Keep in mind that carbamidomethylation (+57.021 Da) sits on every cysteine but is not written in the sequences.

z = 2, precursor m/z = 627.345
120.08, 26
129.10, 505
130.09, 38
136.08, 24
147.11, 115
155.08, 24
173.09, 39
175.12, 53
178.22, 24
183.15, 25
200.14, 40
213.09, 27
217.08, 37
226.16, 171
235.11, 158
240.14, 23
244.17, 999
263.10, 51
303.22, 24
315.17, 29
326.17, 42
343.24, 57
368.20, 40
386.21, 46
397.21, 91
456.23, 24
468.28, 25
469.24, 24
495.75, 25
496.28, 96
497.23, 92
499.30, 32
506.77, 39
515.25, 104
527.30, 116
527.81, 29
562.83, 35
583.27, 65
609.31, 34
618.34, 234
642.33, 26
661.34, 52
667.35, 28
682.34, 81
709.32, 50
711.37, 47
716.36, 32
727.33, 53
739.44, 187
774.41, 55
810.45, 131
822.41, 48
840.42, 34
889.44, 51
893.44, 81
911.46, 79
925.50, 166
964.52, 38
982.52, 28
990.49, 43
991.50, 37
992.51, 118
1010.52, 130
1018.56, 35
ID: AKGEEPDIAVPK (99%)
Modifications: none | Molecular formula: C55H92N14O19 | Calculated mass: 1252.6663 Da | Backbone bonds with an ion: 8 of 11 | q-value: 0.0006 | Neutral mass: 1252.675 Da | Cleavage: one end was not made by the enzyme
Labelled peaks: 129.10 is y1-H2O+; 130.09 is y1-NH3+; 147.11 is y1+; 200.14 is b2+; 213.09 is internal-PD; 226.16 is y2-H2O+; 240.14 is b3-NH3+; 244.17 is y2+; 315.17 is internal-KGE; 326.17 is internal-PDI; 343.24 is y3+; 368.20 is b4-H2O+; 386.21 is b4+; 397.21 is internal-PDIA; 456.23 is b9++; 496.28 is internal-PDIAV; 497.23 is b5-H2O+; 515.25 is b5+; 618.34 is prec-H2O++; 709.32 is b7-H2O+; 727.33 is b7+; 739.44 is y7+; 822.41 is b8-H2O+; 840.42 is b8+; 893.44 is b9-H2O+; 911.46 is b9+; 982.52 is a10+; 992.51 is b10-H2O+; 1010.52 is b10+

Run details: Tandem mass spectra were obtained on Orbitrap Fusion ETD by means of HCD fragmentation. These are synthetic peptides, not a digest.